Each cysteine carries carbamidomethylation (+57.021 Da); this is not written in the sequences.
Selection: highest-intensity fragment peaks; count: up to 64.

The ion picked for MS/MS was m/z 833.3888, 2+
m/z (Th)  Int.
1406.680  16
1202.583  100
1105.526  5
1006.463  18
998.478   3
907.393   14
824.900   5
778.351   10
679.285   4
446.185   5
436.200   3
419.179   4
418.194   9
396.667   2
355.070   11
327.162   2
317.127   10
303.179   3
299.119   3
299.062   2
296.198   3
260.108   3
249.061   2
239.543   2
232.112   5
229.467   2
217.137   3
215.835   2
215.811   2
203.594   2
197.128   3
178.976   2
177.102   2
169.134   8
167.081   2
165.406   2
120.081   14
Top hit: QMGFPVVEVCSEQR [confident, 99%]
Chemical formula: C70H112N20O23S2; Calculated monoisotopic mass: 1664.7651 Da; Precursor error: -1.2 ppm; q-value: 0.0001; From protein: Aminopeptidase (LOC113501529, A0A7E5WDK4); Residues: 539-552; Protein's organism: Trichoplusia ni; Observed mass: 1664.763 Da
Ions assigned: {"120.081": "imm F", "169.134": "int(PV-CO)", "197.128": "int(PV)", "232.112": "a2", "260.108": "b2", "296.198": "int(PVV)", "299.119": "b3-H2O", "303.179": "y2", "317.127": "b3", "446.185": "b4-H2O", "679.285": "y5", "778.351": "y6", "907.393": "y7", "1006.463": "y8", "1105.526": "y9", "1202.583": "y10", "1406.680": "y12"}

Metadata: Organisms in this study: Spodoptera frugiperda and Trichoplusia ni. Recorded for this sample: strain: High Five; material: cells; extract: tryptic peptides, high pH reversed-phase prefractionated; method: MaxQuant Andromeda peak list, HCD FTMS. The peptides result from digestion with trypsin. The software merged each recognised isotope cluster into one peak at charge 1.